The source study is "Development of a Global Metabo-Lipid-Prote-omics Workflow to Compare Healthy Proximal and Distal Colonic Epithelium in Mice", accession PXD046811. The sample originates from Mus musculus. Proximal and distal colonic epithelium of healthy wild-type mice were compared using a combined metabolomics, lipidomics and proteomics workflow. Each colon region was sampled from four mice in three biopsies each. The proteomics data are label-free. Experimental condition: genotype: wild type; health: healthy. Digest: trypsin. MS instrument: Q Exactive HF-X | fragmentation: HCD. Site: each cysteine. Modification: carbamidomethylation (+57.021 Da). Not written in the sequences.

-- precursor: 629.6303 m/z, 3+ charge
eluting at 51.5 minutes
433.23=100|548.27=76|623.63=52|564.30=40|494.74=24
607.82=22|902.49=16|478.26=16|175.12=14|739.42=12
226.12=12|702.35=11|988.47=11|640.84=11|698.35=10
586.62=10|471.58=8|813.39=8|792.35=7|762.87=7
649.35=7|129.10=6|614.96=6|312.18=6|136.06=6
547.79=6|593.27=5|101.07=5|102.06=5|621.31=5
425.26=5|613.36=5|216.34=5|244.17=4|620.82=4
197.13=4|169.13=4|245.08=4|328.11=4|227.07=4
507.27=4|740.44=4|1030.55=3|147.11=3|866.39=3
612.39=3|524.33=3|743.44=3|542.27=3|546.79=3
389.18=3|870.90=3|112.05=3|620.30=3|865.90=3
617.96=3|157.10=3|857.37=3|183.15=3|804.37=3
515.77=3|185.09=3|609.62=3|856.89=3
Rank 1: EDTEDWRPRPGTGQSR
Confidence: 75%
Close rivals: another sequence or form (prob. 25%)
Labelled peaks: imm(Q) 101.07, a1+ 102.06, y1+ 175.12, b2-H2O+ 227.07, b2+ 245.08, b3-H2O+ 328.11, y9++ 478.26, y10-NH3++ 547.79, y5+ 548.27, y15+++ 586.62, b9++ 593.27, p-H2O+++ 623.63, y11-NH3++ 640.84, y11++ 649.35, y12-NH3++ 698.35, y7+ 702.35, y13-NH3++ 762.87, b14-H2O++ 804.37, y14-NH3++ 813.39, b15++ 856.89, y15-NH3++ 870.90